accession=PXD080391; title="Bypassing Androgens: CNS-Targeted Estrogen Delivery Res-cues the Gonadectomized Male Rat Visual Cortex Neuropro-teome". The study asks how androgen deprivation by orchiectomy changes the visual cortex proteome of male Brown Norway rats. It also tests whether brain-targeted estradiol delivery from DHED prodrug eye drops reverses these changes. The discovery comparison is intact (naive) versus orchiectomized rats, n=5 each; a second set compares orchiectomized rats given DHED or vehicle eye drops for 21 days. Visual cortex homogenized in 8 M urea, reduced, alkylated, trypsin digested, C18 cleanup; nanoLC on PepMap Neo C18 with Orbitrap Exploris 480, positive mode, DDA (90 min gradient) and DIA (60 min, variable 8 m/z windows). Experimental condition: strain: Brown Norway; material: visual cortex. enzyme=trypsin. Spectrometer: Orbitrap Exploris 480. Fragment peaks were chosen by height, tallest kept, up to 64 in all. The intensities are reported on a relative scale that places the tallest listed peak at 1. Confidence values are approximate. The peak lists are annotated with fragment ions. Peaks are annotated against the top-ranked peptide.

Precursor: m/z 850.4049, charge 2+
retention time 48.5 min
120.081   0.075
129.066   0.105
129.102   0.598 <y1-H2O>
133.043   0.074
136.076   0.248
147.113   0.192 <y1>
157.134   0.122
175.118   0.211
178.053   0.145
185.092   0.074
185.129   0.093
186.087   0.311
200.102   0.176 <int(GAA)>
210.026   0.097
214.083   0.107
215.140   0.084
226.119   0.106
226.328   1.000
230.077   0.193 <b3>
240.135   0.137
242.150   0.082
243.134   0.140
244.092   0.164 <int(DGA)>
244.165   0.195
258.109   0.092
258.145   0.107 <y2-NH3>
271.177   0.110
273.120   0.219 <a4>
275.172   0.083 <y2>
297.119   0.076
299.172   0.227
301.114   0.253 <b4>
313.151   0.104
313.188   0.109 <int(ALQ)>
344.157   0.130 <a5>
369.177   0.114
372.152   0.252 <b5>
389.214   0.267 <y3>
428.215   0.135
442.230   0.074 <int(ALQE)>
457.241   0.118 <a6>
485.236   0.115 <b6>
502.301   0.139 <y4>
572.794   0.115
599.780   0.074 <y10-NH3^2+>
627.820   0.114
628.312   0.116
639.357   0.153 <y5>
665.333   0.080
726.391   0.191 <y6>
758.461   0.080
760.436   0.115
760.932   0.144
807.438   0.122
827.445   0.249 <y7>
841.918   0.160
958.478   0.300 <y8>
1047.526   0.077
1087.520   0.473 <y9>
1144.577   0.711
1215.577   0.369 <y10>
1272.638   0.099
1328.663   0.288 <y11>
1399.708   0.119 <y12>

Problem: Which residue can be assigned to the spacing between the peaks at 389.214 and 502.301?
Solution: Delta = 113.087; match: leucine or isoleucine (L/I) (residue mass 113.084).

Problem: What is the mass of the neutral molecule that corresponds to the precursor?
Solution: It is 1698.795 Da, since (m/z − 1.00728) × 2 gives that value.

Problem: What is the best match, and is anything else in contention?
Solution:
1. GDGAALQEMTSHINQK (prob. 99%)

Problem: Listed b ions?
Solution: b3, b4, b5 and b6.

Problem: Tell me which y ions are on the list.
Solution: y1, y2, y3, y4, y5, y6, y7, y8, y9, y10, y11 and y12.